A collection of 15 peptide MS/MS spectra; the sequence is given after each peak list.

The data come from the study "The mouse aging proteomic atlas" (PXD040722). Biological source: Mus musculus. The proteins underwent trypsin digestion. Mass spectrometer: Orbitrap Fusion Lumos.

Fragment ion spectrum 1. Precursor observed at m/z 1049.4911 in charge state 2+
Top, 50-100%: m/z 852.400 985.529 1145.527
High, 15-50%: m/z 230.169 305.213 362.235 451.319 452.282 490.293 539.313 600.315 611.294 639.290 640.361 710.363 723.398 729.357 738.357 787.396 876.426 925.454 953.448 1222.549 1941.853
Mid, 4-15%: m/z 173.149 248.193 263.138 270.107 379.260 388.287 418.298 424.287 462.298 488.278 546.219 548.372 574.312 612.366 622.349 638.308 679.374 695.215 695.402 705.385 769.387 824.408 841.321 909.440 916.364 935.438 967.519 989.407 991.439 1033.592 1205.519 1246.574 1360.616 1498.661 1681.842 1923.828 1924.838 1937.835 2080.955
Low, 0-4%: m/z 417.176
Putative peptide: [+304.2071]-GQC[+45.9877]VNTPGDFEC[+45.9877]K[+304.2071]
Confidence: fairly confident, 90%
Close rivals: n/a
Interpreted peaks: 451.319: y1; 600.315: y2; 729.357: y3; 876.426: y4; 1145.527: y7; 1246.574: y8; 1360.616: y9; 362.235: b1; 490.293: b2; 639.290: b3; 738.357: b4; 852.400: b5; 953.448: b6; 1222.549: b9; 1498.661: b11; 935.438: b6-H2O; 1205.519: b9-NH3; 462.298: a2; 611.294: a3; 710.363: a4; 824.408: a5; 925.454: a6; 270.107: internal PGD; 417.176: internal PGDF; 546.219: internal PGDFE; 695.215: internal PGDFEC[+45.9877]; 305.213: tag ion

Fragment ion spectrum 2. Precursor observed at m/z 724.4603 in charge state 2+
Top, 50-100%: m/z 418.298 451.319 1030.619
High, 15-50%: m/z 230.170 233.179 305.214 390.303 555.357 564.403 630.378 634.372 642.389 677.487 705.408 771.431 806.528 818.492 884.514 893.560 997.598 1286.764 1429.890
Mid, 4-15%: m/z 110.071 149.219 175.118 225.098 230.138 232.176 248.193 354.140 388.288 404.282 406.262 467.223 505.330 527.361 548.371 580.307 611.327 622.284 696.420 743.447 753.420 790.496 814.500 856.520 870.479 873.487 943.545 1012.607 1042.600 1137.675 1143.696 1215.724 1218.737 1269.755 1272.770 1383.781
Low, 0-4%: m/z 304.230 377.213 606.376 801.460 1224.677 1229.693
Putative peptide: [TMTpro]-IHSEILK[TMTpro]
Confidence: confident, 99%
Close rivals: n/a
Mods: a TMTpro tag on the N-terminus and a TMTpro tag on K7; Explained intensity: 61%; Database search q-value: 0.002
Interpreted peaks: 451.319: y1; 564.403: y2; 677.487: y3; 806.528: y4; 893.560: y5; 1030.619: y6; 418.298: b1; 555.357: b2; 642.389: b3; 771.431: b4; 884.514: b5; 997.598: b6; 1012.607: y6-H2O; 753.420: b4-H2O; 377.213: b4-H2O++; 390.303: a1; 527.361: a2; 856.520: a5; 225.098: internal HS; 354.140: internal HSE; 467.223: internal HSEI; 110.071: imm. H; 305.214: tag ion

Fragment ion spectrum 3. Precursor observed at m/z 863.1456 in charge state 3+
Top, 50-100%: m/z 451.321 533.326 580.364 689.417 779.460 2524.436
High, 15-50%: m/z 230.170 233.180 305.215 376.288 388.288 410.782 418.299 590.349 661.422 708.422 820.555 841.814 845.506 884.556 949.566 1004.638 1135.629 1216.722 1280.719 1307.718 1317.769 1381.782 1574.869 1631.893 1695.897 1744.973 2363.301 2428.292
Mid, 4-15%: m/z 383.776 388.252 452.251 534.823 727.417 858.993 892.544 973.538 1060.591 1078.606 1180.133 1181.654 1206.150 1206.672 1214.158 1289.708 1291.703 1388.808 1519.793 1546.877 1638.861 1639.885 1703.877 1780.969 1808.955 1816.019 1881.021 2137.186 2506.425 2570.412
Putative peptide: [TMTpro]-M[Oxidation]K[TMTpro]PSPDTAGEGLAQEK[TMTpro]
Confidence: confident, 99%
Close rivals: n/a
Mods: a TMTpro tag on the N-terminus, oxidation on M1, a TMTpro tag on K2 and a TMTpro tag on K16; Explained intensity: 51%; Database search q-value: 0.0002
Interpreted peaks: 451.321: y1; 580.364: y2; 708.422: y3; 779.460: y4; 892.544: y5; 949.566: y6; 1078.606: y7; 1135.629: y8; 1206.672: y9; 1307.718: y10; 1519.793: y12; 1703.877: y14; 452.251: b1; 884.556: b2; 534.823: b4++; 1280.719: b6; 1638.861: b10; 1695.897: b11; 1060.591: y7-H2O; 1289.708: y10-H2O; 820.555: b2-CH4SO; 1004.638: b4-CH4SO; 1216.722: b6-CH4SO; 1317.769: b7-CH4SO; 1388.808: b8-CH4SO; 1574.869: b10-CH4SO; 1631.893: b11-CH4SO; 1744.973: b12-CH4SO; 1816.019: b13-CH4SO; 841.814: precursor-CH4SO+++; 305.215: tag ion

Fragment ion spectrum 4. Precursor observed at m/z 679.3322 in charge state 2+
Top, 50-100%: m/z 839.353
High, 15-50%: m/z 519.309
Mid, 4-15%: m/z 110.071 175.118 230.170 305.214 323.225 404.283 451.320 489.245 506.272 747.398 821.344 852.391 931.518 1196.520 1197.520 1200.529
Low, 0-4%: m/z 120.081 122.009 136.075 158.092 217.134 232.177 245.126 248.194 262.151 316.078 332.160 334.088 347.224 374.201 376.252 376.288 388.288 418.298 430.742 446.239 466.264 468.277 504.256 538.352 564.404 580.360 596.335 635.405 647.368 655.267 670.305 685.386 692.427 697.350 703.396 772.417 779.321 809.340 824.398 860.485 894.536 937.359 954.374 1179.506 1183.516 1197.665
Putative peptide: [+304.2071]-VDPSC[+45.9877]PFSR
Confidence: fairly confident, 90%
Close rivals: n/a
Interpreted peaks: 175.118: y1; 262.151: y2; 506.272: y4; 655.267: y5; 839.353: y7; 954.374: y8; 404.283: b1; 519.309: b2; 703.396: b4; 852.391: b5; 158.092: y1-NH3; 245.126: y2-NH3; 489.245: y4-NH3; 821.344: y7-H2O; 937.359: y8-NH3; 685.386: b4-H2O; 376.288: a1; 824.398: a5; 316.078: internal PSC[+45.9877]-H2O; 332.160: internal PFS; 334.088: internal PSC[+45.9877]; 120.081: imm. F; 305.214: tag ion

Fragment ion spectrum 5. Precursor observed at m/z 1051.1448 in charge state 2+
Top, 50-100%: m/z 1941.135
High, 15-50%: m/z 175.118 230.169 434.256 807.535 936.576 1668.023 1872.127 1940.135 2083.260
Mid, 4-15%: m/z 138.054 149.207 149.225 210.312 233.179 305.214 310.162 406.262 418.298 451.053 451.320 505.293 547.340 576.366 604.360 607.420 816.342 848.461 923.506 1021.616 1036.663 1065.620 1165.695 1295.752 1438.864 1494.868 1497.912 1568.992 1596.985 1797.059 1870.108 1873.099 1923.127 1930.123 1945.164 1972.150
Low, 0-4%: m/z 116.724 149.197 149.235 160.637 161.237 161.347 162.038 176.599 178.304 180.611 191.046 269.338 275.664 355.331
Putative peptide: [TMTpro]-EAVK[TMTpro]EESIK[TMTpro]R
Confidence: confident, 99%
Close rivals: n/a
Mods: a TMTpro tag on the N-terminus, a TMTpro tag on K4 and a TMTpro tag on K9; Explained intensity: 34%; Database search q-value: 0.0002
Interpreted peaks: 175.118: y1; 607.420: y2; 807.535: y4; 936.576: y5; 1065.620: y6; 1497.912: y7; 1596.985: y8; 1668.023: y9; 434.256: b1; 505.293: b2; 604.360: b3; 1036.663: b4; 1165.695: b5; 1494.868: b8; 406.262: a1; 576.366: a3; 305.214: tag ion

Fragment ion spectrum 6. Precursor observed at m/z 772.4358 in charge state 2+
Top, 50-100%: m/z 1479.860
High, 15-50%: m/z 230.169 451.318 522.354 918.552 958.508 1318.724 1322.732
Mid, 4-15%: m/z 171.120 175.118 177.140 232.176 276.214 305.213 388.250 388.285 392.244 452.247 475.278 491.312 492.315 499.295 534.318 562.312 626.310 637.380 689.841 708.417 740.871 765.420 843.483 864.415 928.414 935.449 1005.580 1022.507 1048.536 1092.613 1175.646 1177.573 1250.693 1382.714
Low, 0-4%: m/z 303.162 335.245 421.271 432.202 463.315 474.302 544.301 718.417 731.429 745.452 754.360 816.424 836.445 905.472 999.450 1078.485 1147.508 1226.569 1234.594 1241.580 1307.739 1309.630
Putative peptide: [TMTpro]-M[Oxidation]SSPLADAK[TMTpro]
Confidence: confident, 99%
Close rivals: n/a
Mods: a TMTpro tag on the N-terminus, oxidation on M1 and a TMTpro tag on K9; Explained intensity: 35%; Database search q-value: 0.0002
Interpreted peaks: 451.318: y1; 522.354: y2; 637.380: y3; 708.417: y4; 918.552: y6; 1005.580: y7; 1092.613: y8; 452.247: b1; 626.310: b3; 836.445: b5; 1022.507: b7; 475.278: b2-CH4SO; 562.312: b3-CH4SO; 843.483: b6-CH4SO; 958.508: b7-CH4SO; 305.213: tag ion

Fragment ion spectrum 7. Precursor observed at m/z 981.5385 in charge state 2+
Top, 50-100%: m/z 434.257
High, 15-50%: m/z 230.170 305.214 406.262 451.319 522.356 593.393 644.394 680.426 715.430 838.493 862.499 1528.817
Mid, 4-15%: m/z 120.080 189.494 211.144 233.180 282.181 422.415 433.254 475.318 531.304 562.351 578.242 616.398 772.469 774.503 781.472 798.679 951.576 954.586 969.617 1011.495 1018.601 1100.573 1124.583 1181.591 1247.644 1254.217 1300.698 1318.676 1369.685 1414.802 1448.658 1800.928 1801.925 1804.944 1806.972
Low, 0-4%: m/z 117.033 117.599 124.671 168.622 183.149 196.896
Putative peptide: [+304.2071]-EPLAFC[+45.9877]LGTSAAK[+304.2071]
Confidence: fairly confident, 90%
Close rivals: n/a
Interpreted peaks: 451.319: y1; 522.356: y2; 593.393: y3; 680.426: y4; 781.472: y5; 838.493: y6; 951.576: y7; 1100.573: y8; 1247.644: y9; 1318.676: y10; 1528.817: y12; 434.257: b1; 531.304: b2; 644.394: b3; 715.430: b4; 862.499: b5; 1011.495: b6; 1124.583: b7; 1181.591: b8; 1369.685: b10; 406.262: a1; 616.398: a3; 183.149: internal PL-CO; 211.144: internal PL; 282.181: internal PLA; 578.242: internal PLAFC[+45.9877]; 120.080: imm. F; 305.214: tag ion

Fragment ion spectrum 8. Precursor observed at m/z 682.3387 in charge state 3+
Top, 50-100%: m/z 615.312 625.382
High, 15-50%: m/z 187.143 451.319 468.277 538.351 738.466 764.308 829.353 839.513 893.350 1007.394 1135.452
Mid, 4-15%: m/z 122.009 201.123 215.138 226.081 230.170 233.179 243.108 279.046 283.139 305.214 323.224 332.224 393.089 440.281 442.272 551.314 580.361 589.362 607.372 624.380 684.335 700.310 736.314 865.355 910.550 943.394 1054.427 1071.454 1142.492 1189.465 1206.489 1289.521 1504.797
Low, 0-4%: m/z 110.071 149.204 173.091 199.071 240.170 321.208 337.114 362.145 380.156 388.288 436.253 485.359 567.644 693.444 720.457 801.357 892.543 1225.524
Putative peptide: [+304.2071]-YM[+15.9949]C[+45.9877]ENQATISSK[+304.2071]
Confidence: fairly confident, 90%
Close rivals: n/a
Interpreted peaks: 451.319: y1; 538.351: y2; 625.382: y3; 738.466: y4; 839.513: y5; 910.550: y6; 468.277: b1; 615.312: b2; 764.308: b3; 893.350: b4; 1007.394: b5; 1135.452: b6; 1206.489: b7; 607.372: y3-H2O; 720.457: y4-H2O; 892.543: y6-H2O; 551.314: b2-CH4SO; 700.310: b3-CH4SO; 829.353: b4-CH4SO; 943.394: b5-CH4SO; 1071.454: b6-CH4SO; 1142.492: b7-CH4SO; 1189.465: b7-NH3; 1289.521: b8-H2O; 440.281: a1; 736.314: a3; 865.355: a4; 173.091: internal AT; 187.143: internal TI-CO; 201.123: internal IS; 215.138: internal TI; 243.108: internal NQ; 279.046: internal C[+45.9877]E; 393.089: internal C[+45.9877]EN; 305.214: tag ion

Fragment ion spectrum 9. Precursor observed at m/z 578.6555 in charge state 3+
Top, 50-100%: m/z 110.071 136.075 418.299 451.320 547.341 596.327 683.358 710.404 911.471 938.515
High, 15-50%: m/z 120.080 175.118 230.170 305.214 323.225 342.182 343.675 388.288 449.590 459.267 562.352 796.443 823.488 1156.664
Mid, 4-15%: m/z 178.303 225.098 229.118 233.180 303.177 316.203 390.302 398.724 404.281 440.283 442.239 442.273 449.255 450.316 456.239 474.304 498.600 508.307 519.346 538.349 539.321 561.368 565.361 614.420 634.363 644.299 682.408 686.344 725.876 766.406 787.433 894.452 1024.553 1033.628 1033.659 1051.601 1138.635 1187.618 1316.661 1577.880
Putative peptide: [TMTpro]-IEYLDLSHNGLR
Confidence: confident, 99%
Close rivals: n/a
Mods: a TMTpro tag on the N-terminus; Explained intensity: 68%; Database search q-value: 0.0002
Interpreted peaks: 175.118: y1; 459.267: y4; 596.327: y5; 683.358: y6; 342.182: y6++; 796.443: y7; 398.724: y7++; 911.471: y8; 456.239: y8++; 1024.553: y9; 1187.618: y10; 1316.661: y11; 418.299: b1; 547.341: b2; 710.404: b3; 823.488: b4; 938.515: b5; 1051.601: b6; 1138.635: b7; 442.239: y4-NH3; 390.302: a1; 519.346: a2; 682.408: a3; 225.098: internal SH; 229.118: internal LD; 110.071: imm. H; 136.075: imm. Y; 305.214: tag ion

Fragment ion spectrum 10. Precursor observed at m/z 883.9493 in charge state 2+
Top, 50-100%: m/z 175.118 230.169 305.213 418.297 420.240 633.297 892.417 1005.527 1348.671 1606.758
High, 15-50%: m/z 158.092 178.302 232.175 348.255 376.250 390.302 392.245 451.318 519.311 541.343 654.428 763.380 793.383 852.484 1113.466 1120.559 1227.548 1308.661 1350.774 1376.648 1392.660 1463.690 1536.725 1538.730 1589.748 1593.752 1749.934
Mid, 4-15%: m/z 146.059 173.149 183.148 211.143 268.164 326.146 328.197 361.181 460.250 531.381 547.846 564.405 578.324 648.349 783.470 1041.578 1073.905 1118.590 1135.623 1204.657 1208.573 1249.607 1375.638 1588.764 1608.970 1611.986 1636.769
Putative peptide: [+304.2071]-SWC[+45.9877]QEELPVAVR
Confidence: fairly confident, 90%
Close rivals: n/a
Interpreted peaks: 175.118: y1; 541.343: y5; 654.428: y6; 783.470: y7; 1375.638: y11; 392.245: b1; 578.324: b2; 1113.466: b6; 158.092: y1-NH3; 328.197: y3-NH3; 305.213: tag ion

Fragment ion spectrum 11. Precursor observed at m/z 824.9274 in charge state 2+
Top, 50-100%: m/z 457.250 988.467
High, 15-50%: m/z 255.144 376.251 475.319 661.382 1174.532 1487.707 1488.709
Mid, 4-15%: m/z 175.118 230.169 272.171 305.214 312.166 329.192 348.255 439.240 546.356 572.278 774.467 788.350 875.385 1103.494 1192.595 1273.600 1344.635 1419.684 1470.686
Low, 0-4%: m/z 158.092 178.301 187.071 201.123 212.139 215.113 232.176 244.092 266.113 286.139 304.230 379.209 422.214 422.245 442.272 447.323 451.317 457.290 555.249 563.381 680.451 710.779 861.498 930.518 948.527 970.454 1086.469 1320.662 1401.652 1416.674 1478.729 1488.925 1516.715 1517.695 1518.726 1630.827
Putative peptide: [TMTpro]-AVADISSEDQGPR
Confidence: confident, 99%
Close rivals: n/a
Mods: a TMTpro tag on the N-terminus; Explained intensity: 75%; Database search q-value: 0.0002
Interpreted peaks: 175.118: y1; 272.171: y2; 329.192: y3; 457.250: y4; 572.278: y5; 788.350: y7; 875.385: y8; 988.467: y9; 1103.494: y10; 1174.532: y11; 1273.600: y12; 376.251: b1; 475.319: b2; 546.356: b3; 661.382: b4; 774.467: b5; 861.498: b6; 948.527: b7; 1192.595: b9; 1320.662: b10; 158.092: y1-NH3; 255.144: y2-NH3; 312.166: y3-NH3; 439.240: y4-H2O; 555.249: y5-NH3; 970.454: y9-H2O; 1086.469: y10-NH3; 930.518: b7-H2O; 348.255: a1; 447.323: a2; 187.071: internal AD; 201.123: internal IS; 244.092: internal DQ; 286.139: internal VAD; 305.214: tag ion

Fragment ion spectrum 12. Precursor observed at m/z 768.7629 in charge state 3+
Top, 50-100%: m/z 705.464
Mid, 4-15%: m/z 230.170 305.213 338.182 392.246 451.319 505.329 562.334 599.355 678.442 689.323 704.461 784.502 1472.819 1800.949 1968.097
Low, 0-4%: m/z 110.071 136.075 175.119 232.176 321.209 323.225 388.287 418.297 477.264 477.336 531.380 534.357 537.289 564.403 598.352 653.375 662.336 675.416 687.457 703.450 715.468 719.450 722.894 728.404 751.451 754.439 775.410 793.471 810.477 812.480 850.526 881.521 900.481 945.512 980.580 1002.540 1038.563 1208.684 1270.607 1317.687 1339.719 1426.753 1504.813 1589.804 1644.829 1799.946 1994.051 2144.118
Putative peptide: [TMTpro]-SLPIYSPEK[TMTpro]VEDYR
Confidence: fairly confident, 90%
Close rivals: n/a
Mods: a TMTpro tag on the N-terminus and a TMTpro tag on K9; Explained intensity: 16%; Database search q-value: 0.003
Interpreted peaks: 175.119: y1; 338.182: y2; 1339.719: y8; 1426.753: y9; 1589.804: y10; 1799.946: y12; 900.481: y12++; 392.246: b1; 505.329: b2; 715.468: b4; 812.480: b9++; 477.336: a2; 136.075: imm. Y; 305.213: tag ion

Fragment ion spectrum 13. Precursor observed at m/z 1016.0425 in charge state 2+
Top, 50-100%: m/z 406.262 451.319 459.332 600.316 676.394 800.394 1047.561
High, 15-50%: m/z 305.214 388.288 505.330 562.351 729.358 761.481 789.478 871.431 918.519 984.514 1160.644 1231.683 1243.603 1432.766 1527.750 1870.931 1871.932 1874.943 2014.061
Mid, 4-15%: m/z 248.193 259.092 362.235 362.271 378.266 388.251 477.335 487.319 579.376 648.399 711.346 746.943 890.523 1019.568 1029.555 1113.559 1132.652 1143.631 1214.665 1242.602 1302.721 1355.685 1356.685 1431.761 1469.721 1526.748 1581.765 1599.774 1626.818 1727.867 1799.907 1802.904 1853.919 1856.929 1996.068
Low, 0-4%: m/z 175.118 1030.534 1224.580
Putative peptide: [+304.2071]-TVGNIEELAAEC[+45.9877]K[+304.2071]
Confidence: fairly confident, 90%
Close rivals: n/a
Interpreted peaks: 451.319: y1; 600.316: y2; 729.358: y3; 800.394: y4; 871.431: y5; 984.514: y6; 1113.559: y7; 1242.602: y8; 1355.685: y9; 1469.721: y10; 1526.748: y11; 406.262: b1; 505.330: b2; 562.351: b3; 676.394: b4; 789.478: b5; 918.519: b6; 1047.561: b7; 1160.644: b8; 1231.683: b9; 1302.721: b10; 1431.761: b11; 711.346: y3-H2O; 1224.580: y8-H2O; 487.319: b2-H2O; 1029.555: b7-H2O; 1030.534: b7-NH3; 1214.665: b9-NH3; 378.266: a1; 477.335: a2; 648.399: a4; 761.481: a5; 890.523: a6; 1019.568: a7; 1132.652: a8; 259.092: internal EE; 305.214: tag ion

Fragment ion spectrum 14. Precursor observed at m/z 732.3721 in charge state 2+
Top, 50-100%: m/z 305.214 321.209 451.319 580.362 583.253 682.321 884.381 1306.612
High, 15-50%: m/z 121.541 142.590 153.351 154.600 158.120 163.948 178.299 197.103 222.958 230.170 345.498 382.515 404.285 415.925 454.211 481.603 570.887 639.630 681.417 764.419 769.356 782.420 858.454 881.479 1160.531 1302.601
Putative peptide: [+304.2071]-C[+45.9877]EVSDEK[+304.2071]
Confidence: fairly confident, 90%
Close rivals: n/a
Interpreted peaks: 451.319: y1; 580.362: y2; 782.420: y4; 454.211: b1; 583.253: b2; 682.321: b3; 769.356: b4; 884.381: b5; 305.214: tag ion

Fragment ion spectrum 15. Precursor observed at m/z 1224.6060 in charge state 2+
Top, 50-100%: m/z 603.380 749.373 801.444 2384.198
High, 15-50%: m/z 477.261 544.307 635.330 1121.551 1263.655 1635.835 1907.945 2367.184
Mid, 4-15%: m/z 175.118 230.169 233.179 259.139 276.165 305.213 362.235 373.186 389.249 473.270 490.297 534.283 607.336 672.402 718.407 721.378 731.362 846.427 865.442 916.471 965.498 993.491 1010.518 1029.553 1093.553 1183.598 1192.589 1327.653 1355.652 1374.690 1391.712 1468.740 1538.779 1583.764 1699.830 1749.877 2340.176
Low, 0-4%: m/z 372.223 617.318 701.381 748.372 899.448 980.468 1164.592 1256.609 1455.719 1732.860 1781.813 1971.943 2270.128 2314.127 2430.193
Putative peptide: [TMTpro]-GDGTNPFQAYLDM[Oxidation]DLTLTR
Confidence: confident, 99%
Close rivals: n/a
Mods: a TMTpro tag on the N-terminus and oxidation on M13; Explained intensity: 75%; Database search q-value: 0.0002
Interpreted peaks: 175.118: y1; 276.165: y2; 389.249: y3; 490.297: y4; 603.380: y5; 718.407: y6; 865.442: y7; 980.468: y8; 1093.553: y9; 1256.609: y10; 1327.653: y11; 1455.719: y12; 1699.830: y14; 1971.943: y17; 362.235: b1; 477.261: b2; 534.283: b3; 635.330: b4; 749.373: b5; 846.427: b6; 993.491: b7; 1121.551: b8; 1192.589: b9; 1355.652: b10; 1468.740: b11; 1583.764: b12; 259.139: y2-NH3; 372.223: y3-NH3; 473.270: y4-NH3; 701.381: y6-NH3; 801.444: y7-CH4SO; 916.471: y8-CH4SO; 1029.553: y9-CH4SO; 1263.655: y11-CH4SO; 1391.712: y12-CH4SO; 1538.779: y13-CH4SO; 1635.835: y14-CH4SO; 1749.877: y15-CH4SO; 1907.945: y17-CH4SO; 617.318: b4-H2O; 731.362: b5-H2O; 1781.813: b14-CH4SO; 607.336: a4; 721.378: a5; 965.498: a7; 1164.592: a9; 373.186: internal PFQ; 305.213: tag ion